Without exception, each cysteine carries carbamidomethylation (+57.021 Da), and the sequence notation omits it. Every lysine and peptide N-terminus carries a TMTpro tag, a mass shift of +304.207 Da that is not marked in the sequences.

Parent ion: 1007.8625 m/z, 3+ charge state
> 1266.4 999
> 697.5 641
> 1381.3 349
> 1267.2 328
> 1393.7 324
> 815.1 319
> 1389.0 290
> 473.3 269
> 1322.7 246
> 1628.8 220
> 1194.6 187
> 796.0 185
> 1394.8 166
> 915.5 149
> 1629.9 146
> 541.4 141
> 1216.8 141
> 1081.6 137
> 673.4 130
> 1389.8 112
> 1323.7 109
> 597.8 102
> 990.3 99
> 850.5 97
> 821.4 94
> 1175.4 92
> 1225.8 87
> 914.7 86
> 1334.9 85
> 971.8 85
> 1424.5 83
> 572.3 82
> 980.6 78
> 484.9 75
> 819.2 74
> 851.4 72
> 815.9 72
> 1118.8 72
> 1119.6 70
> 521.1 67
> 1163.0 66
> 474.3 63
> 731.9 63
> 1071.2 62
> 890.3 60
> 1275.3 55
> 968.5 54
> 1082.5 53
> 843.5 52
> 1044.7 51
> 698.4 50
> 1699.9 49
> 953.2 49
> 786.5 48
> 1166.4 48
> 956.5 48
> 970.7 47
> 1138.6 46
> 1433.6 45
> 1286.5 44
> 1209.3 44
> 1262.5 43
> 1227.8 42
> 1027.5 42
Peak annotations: 473.3 [y4+], 572.3 [y5+], 673.4 [y6+], 786.5 [y7+], 915.5 [y8+], 1044.7 [y9+], 1628.8 [y15+], 815.1 [y15++], 1699.9 [y16+], 850.5 [y16++], 914.7 [y17++], 821.4 [b5+], 968.5 [b6+], 1081.6 [b7+], 541.4 [b7++], 1194.6 [b8+], 597.8 [b8++], 1322.7 [b9+], 1393.7 [b10+], 697.5 [b10++], 1175.4 [b19++], 1225.8 [b20++], 1275.3 [b21++], 1389.0 [b23++], 1424.5 [b24++], 980.6 [b16-H2O++], 1216.8 [b20-H2O++], 1266.4 [b21-H2O++], 474.3 [y4+ M+1], 1082.5 [b7+ M+1], 1323.7 [b9+ M+1], 1394.8 [b10+ M+1], 1629.9 [y15+ M+1]
Peptide call: GDESQFLLQAPGSTELEELTVQVAR
Confidence in the match: confident
PTMs: only the fixed ones
Chemical formula: C125[13C]7H214N32[15N]2O46
Intensity explained: 69%
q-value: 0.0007
Protein match: Cilia- and flagella-associated protein 298 (CFAP298, P57076)
Residues: 9-33
Precursor neutral mass: 3020.566 Da

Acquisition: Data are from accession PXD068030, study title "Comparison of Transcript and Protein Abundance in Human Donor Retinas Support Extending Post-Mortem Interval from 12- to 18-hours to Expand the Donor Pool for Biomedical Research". Biological source: Homo sapiens. Sample conditions: material: retina (macular punch inferior to fovea); mixed in multiplex: post-mortem interval 12 h and 18 h, 7 donors; fraction: high pH fraction 22% acetonitrile. Proteolysis was carried out with trypsin. These are CID spectra acquired on Orbitrap Eclipse. Expect fragment mass errors of up to 0.5 m/z.